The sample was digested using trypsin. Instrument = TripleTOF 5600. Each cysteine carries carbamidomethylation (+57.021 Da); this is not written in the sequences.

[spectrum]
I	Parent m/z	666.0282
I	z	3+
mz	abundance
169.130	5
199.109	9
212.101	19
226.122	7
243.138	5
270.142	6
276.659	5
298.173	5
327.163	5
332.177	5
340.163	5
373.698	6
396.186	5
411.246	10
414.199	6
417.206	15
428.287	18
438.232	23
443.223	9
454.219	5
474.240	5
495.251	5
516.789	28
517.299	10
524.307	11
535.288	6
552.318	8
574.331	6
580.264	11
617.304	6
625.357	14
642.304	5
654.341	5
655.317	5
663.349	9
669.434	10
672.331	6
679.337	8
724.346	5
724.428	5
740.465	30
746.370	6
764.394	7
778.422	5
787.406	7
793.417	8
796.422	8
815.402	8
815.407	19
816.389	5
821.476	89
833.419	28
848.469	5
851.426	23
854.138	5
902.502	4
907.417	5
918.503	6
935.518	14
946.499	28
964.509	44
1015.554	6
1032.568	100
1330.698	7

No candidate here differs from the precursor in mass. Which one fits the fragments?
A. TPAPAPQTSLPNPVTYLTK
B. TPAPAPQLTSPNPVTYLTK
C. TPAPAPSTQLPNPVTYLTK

Option A: TPAPAPQTSLPNPVTYLTK. Match counts for b and y ions: 16 for A, 14 for B and 14 for C.

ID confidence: 98%
Peak annotations:
524.307 y4+
625.357 y5+
724.428 y6+
821.476 y7+
411.246 y7++
935.518 y8+
1032.568 y9+
516.789 y9++
199.109 b2+
270.142 b3+
438.232 b5+
535.288 b6+
663.349 b7+
764.394 b8+
851.426 b9+
964.509 b10+
918.503 y8-NH3+
1015.554 y9-NH3+
746.370 b8-H2O+
833.419 b9-H2O+
946.499 b10-H2O+
212.101 int PN
298.173 int SLP
327.163 int PQT
414.199 int PQTS
672.331 int PNPVTY